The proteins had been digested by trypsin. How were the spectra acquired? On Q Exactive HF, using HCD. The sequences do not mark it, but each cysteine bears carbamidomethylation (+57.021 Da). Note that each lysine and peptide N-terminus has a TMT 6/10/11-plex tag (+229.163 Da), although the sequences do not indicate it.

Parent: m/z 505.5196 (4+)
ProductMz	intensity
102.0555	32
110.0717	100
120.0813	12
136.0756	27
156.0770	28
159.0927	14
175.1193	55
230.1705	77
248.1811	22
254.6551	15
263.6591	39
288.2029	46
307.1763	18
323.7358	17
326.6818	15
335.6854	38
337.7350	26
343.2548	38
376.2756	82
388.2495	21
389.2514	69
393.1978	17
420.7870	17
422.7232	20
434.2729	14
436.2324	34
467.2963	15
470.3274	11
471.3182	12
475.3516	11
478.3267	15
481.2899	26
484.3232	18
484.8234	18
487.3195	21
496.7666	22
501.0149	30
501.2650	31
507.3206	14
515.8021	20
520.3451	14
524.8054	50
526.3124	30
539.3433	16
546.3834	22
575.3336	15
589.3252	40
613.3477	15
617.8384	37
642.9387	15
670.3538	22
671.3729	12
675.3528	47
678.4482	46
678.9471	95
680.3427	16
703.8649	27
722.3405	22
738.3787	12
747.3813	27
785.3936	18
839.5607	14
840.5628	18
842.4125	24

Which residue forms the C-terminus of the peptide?
Arginine, i.e. R.

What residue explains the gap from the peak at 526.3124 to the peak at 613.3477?
The spacing of 87.0353 matches serine (S), whose residue mass is 87.0320.

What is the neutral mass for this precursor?
2018.049 Da = 4 × (m/z − 1.00728).

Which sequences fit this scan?
KGMWSEGN[+0.9840]GSHTIR
P(correct): 99%

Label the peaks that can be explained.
{"102.0555": "immonium E", "110.0717": "immonium H", "159.0927": "immonium W", "175.1193": "y1", "230.1705": "cleaved tag", "254.6551": "y4-H2O++", "263.6591": "y4++", "288.2029": "y2", "307.1763": "y5++", "326.6818": "y6-H2O++", "335.6854": "y6++", "388.2495": "b3++", "389.2514": "y3", "393.1978": "y7++", "481.2899": "b4++", "501.0149": "p-H2O++++", "501.2650": "p-NH3++++", "515.8021": "b5-H2O++", "524.8054": "b5++", "526.3124": "y4", "589.3252": "b6++", "613.3477": "y5", "617.8384": "b7++", "675.3528": "b8++", "703.8649": "b9++", "738.3787": "b10-H2O++", "747.3813": "b10++", "785.3936": "y7", "842.4125": "y8"}

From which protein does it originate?
Staphylococcal nuclease domain-containing protein 1 (Snd1, Q66X93), residues 160 to 173.

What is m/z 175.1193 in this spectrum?
The ion y1 accounts for m/z 175.1193: the last residue (R), charge 1+.

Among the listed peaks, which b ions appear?
b3, b4, b5, b6, b7, b8, b9 and b10.

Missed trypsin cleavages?
It contains 1, located after K1.